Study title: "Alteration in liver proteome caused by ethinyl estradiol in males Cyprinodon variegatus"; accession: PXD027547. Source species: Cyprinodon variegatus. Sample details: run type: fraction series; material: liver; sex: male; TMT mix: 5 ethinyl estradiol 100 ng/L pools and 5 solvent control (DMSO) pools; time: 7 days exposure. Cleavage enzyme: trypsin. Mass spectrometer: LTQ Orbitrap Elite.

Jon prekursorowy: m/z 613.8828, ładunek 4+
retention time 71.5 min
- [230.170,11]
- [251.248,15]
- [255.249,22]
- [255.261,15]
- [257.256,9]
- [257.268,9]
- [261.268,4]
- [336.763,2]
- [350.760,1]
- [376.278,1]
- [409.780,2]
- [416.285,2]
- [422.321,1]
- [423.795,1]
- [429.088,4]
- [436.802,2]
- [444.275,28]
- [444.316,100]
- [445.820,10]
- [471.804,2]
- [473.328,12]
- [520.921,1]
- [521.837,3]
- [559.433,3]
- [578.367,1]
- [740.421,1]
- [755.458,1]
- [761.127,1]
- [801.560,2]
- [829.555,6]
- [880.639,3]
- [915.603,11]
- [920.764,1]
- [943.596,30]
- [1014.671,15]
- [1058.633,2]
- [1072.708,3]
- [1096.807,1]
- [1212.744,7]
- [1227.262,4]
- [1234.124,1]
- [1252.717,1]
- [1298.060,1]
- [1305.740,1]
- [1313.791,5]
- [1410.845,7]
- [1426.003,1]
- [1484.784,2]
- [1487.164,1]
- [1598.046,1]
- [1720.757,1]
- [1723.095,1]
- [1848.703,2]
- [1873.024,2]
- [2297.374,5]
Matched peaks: y(1) 376.278, y(2) 473.328, y(6)^2+ 578.367, y(7) 1212.744, y(8) 1313.791, y(9) 1410.845, y(10)^2+ 755.458, b(2)^2+ 350.760, b(3) 829.555, b(4) 943.596, b(5)^2+ 521.837, a(1) 559.433, a(3) 801.560, a(4) 915.603, tag ion 230.170
Assignment: (tmt)-K(tmt)IENVPTGPNNK(tmt)PK(tmt)
How sure: 99%
Modified residues: a TMT 6/10/11-plex tag on the N-terminus, a TMT 6/10/11-plex tag on K1, a TMT 6/10/11-plex tag on K12 and a TMT 6/10/11-plex tag on K14
Molecular formula: C99[13C]16H194N24[15N]4O29
Theoretical neutral mass: 2451.4985 Da
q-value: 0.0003
Source protein: Peptidyl-prolyl cis-trans isomerase (A0A3Q2DMM9)
Species: Cyprinodon variegatus